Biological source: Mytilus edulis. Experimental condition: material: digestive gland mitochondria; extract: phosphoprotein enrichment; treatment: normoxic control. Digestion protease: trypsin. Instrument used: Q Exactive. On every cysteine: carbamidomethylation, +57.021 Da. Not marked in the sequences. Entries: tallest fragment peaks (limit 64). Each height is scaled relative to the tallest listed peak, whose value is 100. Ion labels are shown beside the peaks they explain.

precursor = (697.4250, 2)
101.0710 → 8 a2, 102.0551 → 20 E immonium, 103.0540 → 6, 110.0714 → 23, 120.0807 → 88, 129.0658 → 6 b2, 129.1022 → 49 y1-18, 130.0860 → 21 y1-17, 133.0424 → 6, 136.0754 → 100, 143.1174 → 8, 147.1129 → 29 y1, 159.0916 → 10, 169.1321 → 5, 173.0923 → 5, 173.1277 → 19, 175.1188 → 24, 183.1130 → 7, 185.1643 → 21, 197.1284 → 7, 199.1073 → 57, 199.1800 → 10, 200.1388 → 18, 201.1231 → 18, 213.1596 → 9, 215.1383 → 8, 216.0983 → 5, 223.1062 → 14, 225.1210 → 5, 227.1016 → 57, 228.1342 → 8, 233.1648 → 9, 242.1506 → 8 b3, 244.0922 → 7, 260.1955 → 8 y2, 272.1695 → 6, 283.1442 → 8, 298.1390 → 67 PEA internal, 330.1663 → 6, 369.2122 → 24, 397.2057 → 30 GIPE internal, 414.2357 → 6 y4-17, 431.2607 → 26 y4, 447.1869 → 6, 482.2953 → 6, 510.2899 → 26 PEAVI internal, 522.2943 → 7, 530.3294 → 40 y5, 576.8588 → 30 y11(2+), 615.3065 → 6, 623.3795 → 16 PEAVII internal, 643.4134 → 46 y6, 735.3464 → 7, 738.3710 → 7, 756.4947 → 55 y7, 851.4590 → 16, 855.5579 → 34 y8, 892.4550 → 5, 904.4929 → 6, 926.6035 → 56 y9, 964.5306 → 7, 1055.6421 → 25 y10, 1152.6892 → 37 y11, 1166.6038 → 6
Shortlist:
1) AGIPEAVIIVGNIK | high, 99%
Chemical formula: C64H112N16O18
Calculated mass: 1392.8341 Da
Precursor mass error: +1.0 ppm
Bonds covered: 11 of 13
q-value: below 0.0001
Protein: CPD (MEDL_19224, A0A8S3RAL8)
Species: Mytilus edulis
Order taken from the database: A1-G2, G11-N12